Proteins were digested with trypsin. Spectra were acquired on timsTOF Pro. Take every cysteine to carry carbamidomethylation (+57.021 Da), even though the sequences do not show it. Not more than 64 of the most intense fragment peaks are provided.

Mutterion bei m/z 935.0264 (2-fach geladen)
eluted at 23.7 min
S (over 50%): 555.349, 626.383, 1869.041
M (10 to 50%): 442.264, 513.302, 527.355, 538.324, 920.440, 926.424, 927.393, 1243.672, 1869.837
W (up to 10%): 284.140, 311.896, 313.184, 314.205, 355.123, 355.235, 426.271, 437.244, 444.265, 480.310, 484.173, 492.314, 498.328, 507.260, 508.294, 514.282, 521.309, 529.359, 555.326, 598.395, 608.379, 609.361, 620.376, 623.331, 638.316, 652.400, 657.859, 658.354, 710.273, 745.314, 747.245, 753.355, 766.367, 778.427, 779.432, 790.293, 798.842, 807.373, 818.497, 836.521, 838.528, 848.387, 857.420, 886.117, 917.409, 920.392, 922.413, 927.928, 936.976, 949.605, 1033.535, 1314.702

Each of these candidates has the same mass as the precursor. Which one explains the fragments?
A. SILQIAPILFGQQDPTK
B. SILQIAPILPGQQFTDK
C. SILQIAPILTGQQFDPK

Answer: B
Matched b and y fragment ions: 12 for A, 14 for B and 12 for C.

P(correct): 99%
Ions assigned:
internal-QIA: 313.184
b3: 314.205
internal-ILQ: 355.235
internal-LQIA: 426.271
b4: 442.264
a5: 527.355
b5-NH3: 538.324
b5: 555.349
a6: 598.395
b6-H2O: 608.379
b6-NH3: 609.361
b6: 626.383
y5: 638.316
y12 2+: 657.859
y6: 766.367
y14 2+: 778.427
b8: 836.521
y8: 920.440
b9: 949.605
y9: 1033.535
y11: 1243.672
y12: 1314.702
prec: 1869.041